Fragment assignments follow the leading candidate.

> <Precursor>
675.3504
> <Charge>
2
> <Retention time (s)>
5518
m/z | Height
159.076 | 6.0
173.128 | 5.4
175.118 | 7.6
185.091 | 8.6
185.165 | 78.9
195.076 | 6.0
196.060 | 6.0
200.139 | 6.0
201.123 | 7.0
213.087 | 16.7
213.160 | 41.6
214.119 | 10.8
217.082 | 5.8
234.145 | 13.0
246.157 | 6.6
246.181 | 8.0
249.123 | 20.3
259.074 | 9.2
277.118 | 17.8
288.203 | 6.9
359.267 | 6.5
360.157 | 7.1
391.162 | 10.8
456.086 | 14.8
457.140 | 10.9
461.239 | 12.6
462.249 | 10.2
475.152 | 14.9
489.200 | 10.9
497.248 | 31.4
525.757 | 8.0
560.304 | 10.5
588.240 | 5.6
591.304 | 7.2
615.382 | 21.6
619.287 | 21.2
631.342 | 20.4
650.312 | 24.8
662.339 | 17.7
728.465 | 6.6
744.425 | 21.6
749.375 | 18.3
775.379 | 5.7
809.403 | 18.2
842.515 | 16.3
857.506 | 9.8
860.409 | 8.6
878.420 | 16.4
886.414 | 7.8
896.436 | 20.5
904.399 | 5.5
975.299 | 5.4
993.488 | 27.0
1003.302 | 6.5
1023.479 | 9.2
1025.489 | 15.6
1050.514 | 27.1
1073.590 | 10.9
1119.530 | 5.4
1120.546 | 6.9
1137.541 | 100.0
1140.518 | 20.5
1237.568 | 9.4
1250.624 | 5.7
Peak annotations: 234.145: y2 +SK, 591.304: y5 +EEV, 662.339: y6 +A, 809.403: y7 +F, 896.436: y8 +S, 993.488: y9 +P, 497.248: y9++, 1050.514: y10 +G, 525.757: y10++, 1137.541: y11 +S, 1250.624: y12 +L, 213.160: b2 +VL, 878.420: y8-H2O, 1119.530: y11-H2O, 185.165: a2, 173.128: internal-LS-CO, 185.091: internal-PS, 201.123: internal-LS
Best match: VLSGPSFAEEVSK [almost certain]
Calculated monoisotopic mass: 1348.6874 Da
Explained intensity: 46%
Bond coverage: 9 of 12
Neutral mass: 1348.686 Da
Residues the ladder does not order: E9-V11, S12-K13

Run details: The sample derives from Aquifex aeolicus. Experimental condition: strain: VF5; material: cells; medium: SME mineral medium with thiosulfate under H2/CO2; time: late exponential phase; extract: total protein extract (5% SDS), S-Trap digestion. Protein cleavage by trypsin. For these measurements the instrument was Q Exactive and fragmentation was done by HCD.